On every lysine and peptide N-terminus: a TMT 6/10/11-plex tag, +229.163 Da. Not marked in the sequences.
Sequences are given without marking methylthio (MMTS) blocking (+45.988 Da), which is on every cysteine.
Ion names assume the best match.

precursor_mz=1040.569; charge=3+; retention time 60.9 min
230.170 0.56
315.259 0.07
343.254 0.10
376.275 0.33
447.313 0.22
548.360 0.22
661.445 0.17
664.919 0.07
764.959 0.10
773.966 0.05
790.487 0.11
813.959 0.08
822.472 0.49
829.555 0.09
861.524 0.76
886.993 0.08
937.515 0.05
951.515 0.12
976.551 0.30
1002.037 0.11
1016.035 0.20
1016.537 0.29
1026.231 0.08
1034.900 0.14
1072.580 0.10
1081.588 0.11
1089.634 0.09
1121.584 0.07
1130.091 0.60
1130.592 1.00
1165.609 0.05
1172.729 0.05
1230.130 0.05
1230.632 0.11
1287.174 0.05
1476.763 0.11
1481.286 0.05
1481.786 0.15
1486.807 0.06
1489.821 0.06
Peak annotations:
230.170: whole tag
315.259: a1
343.254: b1
376.275: y1
447.313: y2
548.360: y3
661.445: y4
664.919: b7²⁺
764.959: b9²⁺
790.487: y5
813.959: b10-NH3²⁺
822.472: b10²⁺
829.555: b3
861.524: y6
886.993: b11²⁺
951.515: b12²⁺
976.551: y7
1016.035: b13²⁺
1016.537: b13²⁺ M+1
1034.900: p-NH3³⁺
1072.580: b14²⁺
1089.634: y8
1121.584: b15-NH3²⁺
1130.091: b15²⁺
1130.592: b15²⁺ M+1
1165.609: b16²⁺
1172.729: b6
1230.130: b17²⁺
1230.632: b17²⁺ M+1
1476.763: y11
Best hit: IKELTERAEDEEEIN(deam)AELTAK
Reliability: high
Calculated mass: 3118.6854 Da; Share of listed intensity explained: 90%; Bonds covered: 16 of 20; Source protein: Myosin-4 (Myh4, Q5SX39); Protein positions: 923-943; Taxon: Mus musculus; Neutral mass: 3118.685 Da

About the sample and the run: Species of origin: Mus musculus. The sample: strain: C57BL/6J; material: quadriceps muscle; extract: TiO2 phosphopeptide enrichment (acetyl-lysine flow-through); sex: female; mixed groups: young, aged, aged + Corylin, pooled reference. The digestion used trypsin. The mass spectrometer was Orbitrap Fusion Lumos.